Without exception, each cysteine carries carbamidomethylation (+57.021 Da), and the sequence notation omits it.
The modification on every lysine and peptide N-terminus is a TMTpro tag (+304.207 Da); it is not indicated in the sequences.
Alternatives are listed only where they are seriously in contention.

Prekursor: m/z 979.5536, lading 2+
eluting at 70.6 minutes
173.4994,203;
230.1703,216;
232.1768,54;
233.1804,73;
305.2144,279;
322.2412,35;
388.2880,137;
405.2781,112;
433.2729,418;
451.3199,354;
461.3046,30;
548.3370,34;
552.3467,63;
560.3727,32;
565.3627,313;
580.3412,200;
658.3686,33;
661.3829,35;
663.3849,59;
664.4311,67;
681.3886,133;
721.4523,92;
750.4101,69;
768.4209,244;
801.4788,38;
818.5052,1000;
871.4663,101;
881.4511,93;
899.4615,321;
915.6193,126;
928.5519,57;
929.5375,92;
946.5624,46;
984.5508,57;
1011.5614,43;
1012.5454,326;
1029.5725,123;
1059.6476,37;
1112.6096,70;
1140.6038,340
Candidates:
1. QFTSMLQPGVNK (confidence 99%)
Modified residues: only the fixed ones; Formula: C75[13C]14H146N18[15N]4O24S; Precursor mass error: -1.3 ppm; Explained intensity: 81%; Bonds covered: 11 of 11; Protein match: Potassium/sodium hyperpolarization-activated cyclic nucleotide-gated channel 1 (Hcn1, Q9JKB0); Location: 86-97; Precursor neutral mass: 1957.093 Da; Order not fixed by the main ion series: none
Marked peaks: y5 = 818.5052; b1 = 433.2729; y1 = 451.3199; b7 = 1140.6038; b6 = 1012.5454; b5 = 899.4615; y2 = 565.3627; whole tag = 305.2144; b4 = 768.4209; b2 = 580.3412; b3 = 681.3886; a1 = 405.2781; a5 = 871.4663; b5-H2O = 881.4511; y4 = 721.4523; y6-NH3 = 929.5375; a7 = 1112.6096; b4-H2O = 750.4101; y3 = 664.4311; a2 = 552.3467; b3-H2O = 663.3849; a6 = 984.5508; y6 = 946.5624; y5-NH3 = 801.4788; y7 = 1059.6476; y2-NH3 = 548.3370

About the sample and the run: Sample organism: Rattus norvegicus. Recorded for this sample: material: whole brain. The digesting enzyme was trypsin. Spectra were acquired by HCD fragmentation; the instrument was Orbitrap Fusion.